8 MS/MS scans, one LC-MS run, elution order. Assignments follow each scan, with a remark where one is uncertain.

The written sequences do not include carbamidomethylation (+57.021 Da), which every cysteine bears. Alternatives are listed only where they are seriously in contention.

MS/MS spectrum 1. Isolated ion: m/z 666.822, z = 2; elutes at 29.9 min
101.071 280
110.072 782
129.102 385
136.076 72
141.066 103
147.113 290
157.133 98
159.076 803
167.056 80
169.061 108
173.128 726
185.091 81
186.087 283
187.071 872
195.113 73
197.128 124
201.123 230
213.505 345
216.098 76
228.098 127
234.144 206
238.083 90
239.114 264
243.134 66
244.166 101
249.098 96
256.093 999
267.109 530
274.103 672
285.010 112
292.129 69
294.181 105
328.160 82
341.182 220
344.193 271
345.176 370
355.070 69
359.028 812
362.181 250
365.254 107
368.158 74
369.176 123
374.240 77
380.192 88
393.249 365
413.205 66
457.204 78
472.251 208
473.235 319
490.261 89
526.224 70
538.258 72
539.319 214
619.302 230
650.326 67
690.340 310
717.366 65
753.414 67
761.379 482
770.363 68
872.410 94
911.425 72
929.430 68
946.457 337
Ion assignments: 101.071 imm(Q); 129.102 y(1)-H2O; 147.113 y(1); 159.076 a(2); 169.061 b(2)-H2O; 173.128 internal SI-CO; 186.087 internal GQ; 187.071 b(2); 201.123 internal SI; 216.098 internal QS; 234.144 y(2); 256.093 b(3)-H2O; 274.103 b(3); 328.160 internal GQAA; 344.193 y(3)-H2O; 345.176 y(3)-NH3; 369.176 b(4)-H2O; 457.204 internal AEQQ; 472.251 y(4)-H2O; 473.235 y(4)-NH3; 490.261 y(4); 619.302 y(5); 690.340 y(6); 761.379 y(7); 872.410 y(8)-NH3; 929.430 y(9)-NH3; 946.457 y(9)
Proposed sequence: DASIGQAAEQQSK, near certain
Modified residues: none
Source protein: Signal recognition particle subunit SRP54 (SRP54, P20424)

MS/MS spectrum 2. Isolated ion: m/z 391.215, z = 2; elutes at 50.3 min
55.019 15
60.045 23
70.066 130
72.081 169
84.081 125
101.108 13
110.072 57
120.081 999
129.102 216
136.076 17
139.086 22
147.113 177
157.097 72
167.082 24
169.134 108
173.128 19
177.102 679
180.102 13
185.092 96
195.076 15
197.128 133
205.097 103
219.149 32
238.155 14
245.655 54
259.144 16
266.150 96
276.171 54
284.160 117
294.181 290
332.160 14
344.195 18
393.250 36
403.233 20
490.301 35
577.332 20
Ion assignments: 60.045 imm(S); 70.066 imm(P); 72.081 imm(V); 84.081 imm(K-NH3); 101.108 imm(K); 120.081 imm(F); 129.102 y(1)-H2O; 147.113 y(1); 157.097 internal SP-CO; 167.082 internal SP-H2O; 169.134 internal PV-CO; 177.102 a(2); 185.092 internal SP; 197.128 internal PV; 205.097 b(2); 245.655 y(4)++; 266.150 internal SPV-H2O; 276.171 y(2)-H2O; 284.160 internal SPV; 294.181 y(2); 332.160 internal FSP; 344.195 internal PVF; 393.250 y(3); 490.301 y(4); 577.332 y(5)
Proposed sequence: GFSPVFK, near certain
Modified residues: none
Source protein: Ketol-acid reductoisomerase, mitochondrial (ILV5, P06168)

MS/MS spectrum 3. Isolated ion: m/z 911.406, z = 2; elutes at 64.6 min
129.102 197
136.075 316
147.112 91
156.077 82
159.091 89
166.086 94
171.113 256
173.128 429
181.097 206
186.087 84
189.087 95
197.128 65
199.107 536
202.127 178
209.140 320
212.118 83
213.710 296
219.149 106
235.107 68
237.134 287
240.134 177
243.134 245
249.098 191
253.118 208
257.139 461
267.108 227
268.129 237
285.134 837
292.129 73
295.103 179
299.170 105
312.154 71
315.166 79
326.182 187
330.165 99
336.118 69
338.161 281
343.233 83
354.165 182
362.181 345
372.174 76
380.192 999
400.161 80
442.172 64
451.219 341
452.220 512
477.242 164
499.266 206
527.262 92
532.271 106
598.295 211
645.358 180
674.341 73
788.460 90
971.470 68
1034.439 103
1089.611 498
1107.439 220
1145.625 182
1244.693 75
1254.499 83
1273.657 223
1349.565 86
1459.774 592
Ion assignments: 136.075 imm(Y); 171.113 y(2)-H2O; 243.134 b(2); 326.182 y(3); 336.118 internal GYD; 362.181 b(3)-H2O; 380.192 b(3); 400.161 internal DFH; 451.219 b(8)-H2O++; 499.266 a(4); 527.262 b(4); 598.295 b(5); 1349.565 b(12)
Proposed sequence: LEHFATGYDAEDFHVA, very likely
Modified residues: none
Source protein: DNA-directed RNA polymerase I subunit RPA34 (RPA34, P47006)

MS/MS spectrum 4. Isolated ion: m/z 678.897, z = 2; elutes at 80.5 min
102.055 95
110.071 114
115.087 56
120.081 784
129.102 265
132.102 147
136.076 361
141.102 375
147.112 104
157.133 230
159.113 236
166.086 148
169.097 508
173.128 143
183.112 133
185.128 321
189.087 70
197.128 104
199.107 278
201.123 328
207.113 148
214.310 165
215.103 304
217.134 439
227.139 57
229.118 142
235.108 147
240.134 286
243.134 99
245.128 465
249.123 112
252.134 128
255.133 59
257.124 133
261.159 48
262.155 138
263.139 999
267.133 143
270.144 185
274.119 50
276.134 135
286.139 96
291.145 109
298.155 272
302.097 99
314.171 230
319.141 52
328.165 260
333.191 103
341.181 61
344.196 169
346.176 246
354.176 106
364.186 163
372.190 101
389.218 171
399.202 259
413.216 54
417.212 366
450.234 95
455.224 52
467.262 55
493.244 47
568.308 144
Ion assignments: 120.081 imm(F); 132.102 y(1); 199.107 b(2); 252.134 b(3)-H2O; 270.144 b(3); 341.181 b(4); 455.224 b(5); 568.308 b(6)
Proposed sequence: TPAANLKPFVSVI, toss-up

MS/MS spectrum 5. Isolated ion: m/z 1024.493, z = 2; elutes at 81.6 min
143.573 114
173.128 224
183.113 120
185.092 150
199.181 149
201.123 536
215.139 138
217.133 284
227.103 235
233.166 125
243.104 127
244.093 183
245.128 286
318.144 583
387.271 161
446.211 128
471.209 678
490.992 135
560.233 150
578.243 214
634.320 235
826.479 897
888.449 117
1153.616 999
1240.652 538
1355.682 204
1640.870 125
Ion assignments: 185.092 internal SP; 227.103 internal EP; 244.093 internal NE; 318.144 b(3)-H2O; 387.271 y(3); 826.479 y(7); 1153.616 y(10); 1240.652 y(11); 1355.682 y(12)
Proposed sequence: TSFLEDDSPTEPVNELVR, very likely
Modified residues: none
Source protein: DNA mismatch repair protein MSH2 (MSH2, P25847)

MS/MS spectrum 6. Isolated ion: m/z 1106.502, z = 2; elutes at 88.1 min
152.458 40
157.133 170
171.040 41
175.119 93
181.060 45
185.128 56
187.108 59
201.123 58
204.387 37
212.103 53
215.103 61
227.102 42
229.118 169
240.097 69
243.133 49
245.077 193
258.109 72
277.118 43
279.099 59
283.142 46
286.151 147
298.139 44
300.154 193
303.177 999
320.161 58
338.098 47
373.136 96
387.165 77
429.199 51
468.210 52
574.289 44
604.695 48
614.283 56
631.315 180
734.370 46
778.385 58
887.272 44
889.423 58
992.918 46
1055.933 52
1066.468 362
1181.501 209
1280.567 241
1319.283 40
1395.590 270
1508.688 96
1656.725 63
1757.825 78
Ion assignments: 157.133 a(2); 175.119 y(1); 185.128 b(2); 187.108 internal DV-CO; 201.123 internal LD-CO; 215.103 internal DV; 229.118 internal LD; 240.097 internal EQ-H2O; 245.077 internal DE; 258.109 internal EQ; 286.151 y(2)-NH3; 300.154 b(3); 303.177 y(2); 373.136 internal DEQ; 429.199 b(4); 574.289 y(5); 614.283 y(6)-NH3; 631.315 y(6); 778.385 y(7); 889.423 y(8)-NH3; 1066.468 y(9); 1181.501 y(10); 1280.567 y(11); 1395.590 y(12); 1508.688 y(13)
Proposed sequence: ALDEQFLDVDCQFGGVDQR, near certain
Modified residues: only the fixed ones
Source protein: Tyrosine--tRNA ligase, cytoplasmic (TYS1, P36421)

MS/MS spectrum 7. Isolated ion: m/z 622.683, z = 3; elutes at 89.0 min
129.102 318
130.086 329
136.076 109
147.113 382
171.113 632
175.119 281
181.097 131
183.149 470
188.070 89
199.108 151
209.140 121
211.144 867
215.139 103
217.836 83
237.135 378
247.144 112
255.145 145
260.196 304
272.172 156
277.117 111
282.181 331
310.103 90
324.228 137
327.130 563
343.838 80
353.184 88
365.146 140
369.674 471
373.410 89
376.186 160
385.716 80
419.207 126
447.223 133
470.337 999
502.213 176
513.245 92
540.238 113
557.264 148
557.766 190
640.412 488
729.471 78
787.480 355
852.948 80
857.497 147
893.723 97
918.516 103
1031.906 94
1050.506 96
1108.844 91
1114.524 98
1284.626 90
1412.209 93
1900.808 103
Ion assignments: 129.102 y(1)-H2O; 130.086 y(1)-NH3; 147.113 y(1); 171.113 a(2); 181.097 b(2)-H2O; 199.108 b(2); 260.196 y(2); 282.181 internal ALP; 324.228 internal LPL; 369.674 b(7)++; 376.186 internal VFE; 419.207 b(8)++; 447.223 internal FEVA; 470.337 y(4); 502.213 b(5); 513.245 internal HVFE; 557.264 b(10)++; 557.766 b(10)++ iso1
Proposed sequence: PTSTDVHVFEVALPLIK, near certain
Modified residues: none
Source protein: tRNA-aminoacylation cofactor ARC1 (ARC1, P46672)

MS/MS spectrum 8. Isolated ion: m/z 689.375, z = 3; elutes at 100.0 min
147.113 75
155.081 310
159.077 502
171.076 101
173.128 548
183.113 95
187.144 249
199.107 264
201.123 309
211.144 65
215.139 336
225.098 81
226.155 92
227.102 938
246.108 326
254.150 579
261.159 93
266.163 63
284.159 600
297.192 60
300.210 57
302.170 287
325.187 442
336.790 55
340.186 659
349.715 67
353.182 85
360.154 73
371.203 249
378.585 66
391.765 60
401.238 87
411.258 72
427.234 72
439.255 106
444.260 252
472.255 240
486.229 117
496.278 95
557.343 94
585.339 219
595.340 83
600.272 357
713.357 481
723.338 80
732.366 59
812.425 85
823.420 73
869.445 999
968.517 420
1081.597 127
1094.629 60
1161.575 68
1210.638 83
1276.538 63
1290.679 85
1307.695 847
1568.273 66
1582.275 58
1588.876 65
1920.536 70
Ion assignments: 147.113 y(1); 159.077 b(2); 246.108 b(3); 266.163 y(2)-H2O; 284.159 internal LST-H2O; 302.170 internal LST; 340.186 internal PEI; 371.203 y(3); 401.238 internal STIV; 411.258 internal TIVP; 439.255 internal IVPE; 486.229 y(4); 496.278 internal PEIVG; 595.340 internal PEIVGV; 600.272 y(5); 713.357 y(6); 812.425 y(7); 869.445 y(8); 968.517 y(9); 1081.597 y(10); 1210.638 y(11); 1290.679 y(12)-NH3; 1307.695 y(12)
Proposed sequence: SASLSTIVPEIVGVLNDSHK, near certain
Modified residues: none
Source protein: eIF-2-alpha kinase activator GCN1 (GCN1, P33892)

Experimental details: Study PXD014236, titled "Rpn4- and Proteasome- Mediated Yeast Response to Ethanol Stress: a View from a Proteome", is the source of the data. Source species: Saccharomyces cerevisiae. The sample: medium: YPD. Enzymatic digestion was performed using trypsin. The mass spectrometer was Q Exactive HF.